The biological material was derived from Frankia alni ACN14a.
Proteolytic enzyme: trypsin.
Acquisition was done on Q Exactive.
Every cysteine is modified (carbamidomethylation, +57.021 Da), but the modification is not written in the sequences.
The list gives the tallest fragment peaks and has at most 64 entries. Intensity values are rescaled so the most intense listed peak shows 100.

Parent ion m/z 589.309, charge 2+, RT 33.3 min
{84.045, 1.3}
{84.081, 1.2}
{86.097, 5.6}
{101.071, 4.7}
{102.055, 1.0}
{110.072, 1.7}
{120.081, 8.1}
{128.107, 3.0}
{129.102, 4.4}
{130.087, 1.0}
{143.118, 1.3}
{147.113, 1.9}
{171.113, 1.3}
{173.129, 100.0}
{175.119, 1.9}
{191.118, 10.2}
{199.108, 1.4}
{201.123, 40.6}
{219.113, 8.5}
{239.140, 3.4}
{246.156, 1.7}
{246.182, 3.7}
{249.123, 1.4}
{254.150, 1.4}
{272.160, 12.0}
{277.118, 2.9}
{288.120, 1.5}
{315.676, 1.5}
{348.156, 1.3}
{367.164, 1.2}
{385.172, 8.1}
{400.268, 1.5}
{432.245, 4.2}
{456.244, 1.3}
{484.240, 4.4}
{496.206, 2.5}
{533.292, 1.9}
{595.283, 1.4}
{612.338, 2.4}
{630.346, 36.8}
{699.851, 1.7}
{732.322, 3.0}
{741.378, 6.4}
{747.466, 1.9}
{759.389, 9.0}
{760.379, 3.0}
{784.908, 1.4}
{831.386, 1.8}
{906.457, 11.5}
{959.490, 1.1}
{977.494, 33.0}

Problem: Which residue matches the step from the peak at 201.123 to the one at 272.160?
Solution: Between the peaks lies a gap of 71.037, matching alanine (A), for which the residue mass is 71.037.

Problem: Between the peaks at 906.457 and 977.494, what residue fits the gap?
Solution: Measured gap 71.037 versus residue mass 71.037: a match to alanine (A).

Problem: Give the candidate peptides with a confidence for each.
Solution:
#1 TVAFEPTGEVK (0.99)

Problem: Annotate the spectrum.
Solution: imm E-H2O 84.045; imm K-NH3 84.081; imm E 102.055; imm F 120.081; y1-H2O 129.102; y1-NH3 130.087; VA-CO internal 143.118; y1 147.113; VA internal 171.113; a2 173.129; AF-CO internal 191.118; PT internal 199.108; b2 201.123; AF internal 219.113; y2 246.182; FE-CO internal 249.123; b3-H2O 254.150; b3 272.160; FE internal 277.118; TGE internal 288.120; y6^2 315.676; AFE internal 348.156; EPTG internal 385.172; y4 432.245; PTGEV internal 484.240; y5 533.292; y6-H2O 612.338; y6 630.346; y7-H2O 741.378; y7 759.389; y8 906.457; y9-H2O 959.490; y9 977.494

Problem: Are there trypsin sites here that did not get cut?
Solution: None were missed.

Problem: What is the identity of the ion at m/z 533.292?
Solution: At m/z 533.292 the ion is y5, which denotes the last 5 residues (TGEVK), charge 1+.

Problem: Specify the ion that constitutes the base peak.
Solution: For m/z 173.129, the assignment is a2: the first 2 residues (TV), charge 1+, minus CO.